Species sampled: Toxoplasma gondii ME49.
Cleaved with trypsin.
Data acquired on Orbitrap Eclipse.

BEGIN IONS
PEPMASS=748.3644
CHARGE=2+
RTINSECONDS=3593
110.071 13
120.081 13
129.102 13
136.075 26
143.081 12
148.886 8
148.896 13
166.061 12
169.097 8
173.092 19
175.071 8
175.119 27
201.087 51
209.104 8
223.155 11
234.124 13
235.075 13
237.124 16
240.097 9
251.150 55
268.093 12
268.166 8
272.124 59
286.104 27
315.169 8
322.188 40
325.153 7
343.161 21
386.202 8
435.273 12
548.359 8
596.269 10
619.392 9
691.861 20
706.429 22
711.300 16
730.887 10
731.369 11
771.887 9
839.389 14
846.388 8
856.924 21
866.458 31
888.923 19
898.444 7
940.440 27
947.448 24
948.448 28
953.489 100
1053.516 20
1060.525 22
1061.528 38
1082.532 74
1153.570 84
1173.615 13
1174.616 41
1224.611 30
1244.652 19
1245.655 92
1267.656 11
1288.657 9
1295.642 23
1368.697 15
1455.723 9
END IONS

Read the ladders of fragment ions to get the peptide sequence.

The neutral mass of the precursor (m/z 748.3644, 2+) is 1494.714 Da.

y series, read from the C-terminus, starting from water plus a proton (19.018):
y1 175.119: +156.101 = R
y? 548.359: +373.240 = a gap (residues unknown)
y? 619.392: +71.033 = A
y? 706.429: +87.037 = S
y? 866.458: +160.029 = C(+57.02)
y? 953.489: +87.031 = S
y? 1082.532: +129.043 = E
y? 1153.570: +71.038 = A
y? 1224.611: +71.041 = A
y? 1295.642: +71.031 = A
Last y ion to whole peptide (MH+): 200.08 = a gap that fits A + E (order open)

The b ladder begins at 1.007 (a proton) and is read from the N-terminus:
b2 201.087: +200.080 = a gap that fits A + E (order open)
b3 272.124: +71.037 = A
b4 343.161: +71.037 = A

Together the steps give {200.080}AAAESC[+57.0215]SA{373.240}R, with each open stretch written as its mass.

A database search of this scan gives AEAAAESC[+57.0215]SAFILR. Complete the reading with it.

AE weighs 200.080, for the gap of 200.080.
FIL weighs 373.237, for the gap of 373.240.
Total: 1494.714 Da calculated, 1494.714 Da from the precursor.

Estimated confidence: 0.98
Annotation: {"Imm-F": 120.081, "AA internal": 143.081, "a2+": 173.092, "y1+": 175.119, "b2+": 201.087, "b3+": 272.124, "a4+": 315.169, "b4-H2O+": 325.153, "b4+": 343.161, "y4+": 548.359, "y5+": 619.392, "y6+": 706.429, "y7+": 866.458, "y8+": 953.489, "y9+": 1082.532, "y10+": 1153.570, "y11+": 1224.611, "y12+": 1295.642}